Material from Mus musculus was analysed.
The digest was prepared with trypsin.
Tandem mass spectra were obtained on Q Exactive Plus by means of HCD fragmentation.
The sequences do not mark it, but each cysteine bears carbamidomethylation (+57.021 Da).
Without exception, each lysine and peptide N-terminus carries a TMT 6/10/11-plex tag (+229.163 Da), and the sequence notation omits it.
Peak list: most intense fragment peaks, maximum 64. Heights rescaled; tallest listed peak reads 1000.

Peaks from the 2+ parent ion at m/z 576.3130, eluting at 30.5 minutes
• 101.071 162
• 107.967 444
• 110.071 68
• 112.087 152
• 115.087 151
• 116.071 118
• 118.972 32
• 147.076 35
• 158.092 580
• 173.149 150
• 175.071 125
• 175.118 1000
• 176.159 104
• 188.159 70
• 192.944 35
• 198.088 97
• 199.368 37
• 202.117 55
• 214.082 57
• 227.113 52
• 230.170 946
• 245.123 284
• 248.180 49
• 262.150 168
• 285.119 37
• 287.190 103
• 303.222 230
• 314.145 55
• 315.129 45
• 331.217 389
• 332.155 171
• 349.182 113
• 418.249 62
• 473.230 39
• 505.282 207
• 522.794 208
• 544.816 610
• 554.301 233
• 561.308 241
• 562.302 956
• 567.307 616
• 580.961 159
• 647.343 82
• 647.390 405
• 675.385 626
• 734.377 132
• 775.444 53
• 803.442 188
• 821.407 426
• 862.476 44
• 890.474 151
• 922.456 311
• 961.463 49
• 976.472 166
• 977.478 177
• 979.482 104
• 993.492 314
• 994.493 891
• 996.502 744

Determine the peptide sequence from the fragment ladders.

Since the precursor at m/z 576.3130 has charge 2+, its neutral mass is 1150.611 Da.

Series: y; read from: C-terminus; start: water plus a proton (19.018):
y1 175.118: +156.100 = R
y2 262.150: +87.032 = S
y3 349.182: +87.032 = S
y? 647.343: +298.161 = unidentified residues
y? 734.377: +87.034 = S
y? 821.407: +87.030 = S
What is left from the last y ion to MH+: 330.21 = T with the terminal +229.16

The b series goes from the N-terminus, and its starting value is a proton (1.007):
b1 331.217: +330.210 = T with the terminal +229.16
b2 418.249: +87.032 = S
b3 505.282: +87.033 = S
b4 562.302: +57.020 = G
b5 675.385: +113.083 = L/I
b6 803.442: +128.057 = Q
b7 890.474: +87.032 = S
What remains between the final b ion and the whole peptide (MH+, less water)? 243.13 = tentatively R + S, order unknown

The peptide in the match is TSSGLQSSR, at 1150.615 Da by calculation. Note that the steps do not separate L from I.

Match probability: 99%
Peak annotations:
ion	m/z
immonium Q	101.07
immonium R-NH3	112.09
internal SS-CO	147.08
y1-NH3	158.09
internal SS	175.07
y1	175.12
intact tag	230.17
y2-NH3	245.12
y2	262.15
a1	303.22
b1	331.22
y3-NH3	332.16
y3	349.18
b2	418.25
b3	505.28
b4	562.30
precursor-H2O(2+)	567.31
y6	647.34
a5	647.39
b5	675.39
y7	734.38
a6	775.44
b6	803.44
y8	821.41
a7	862.48
b7	890.47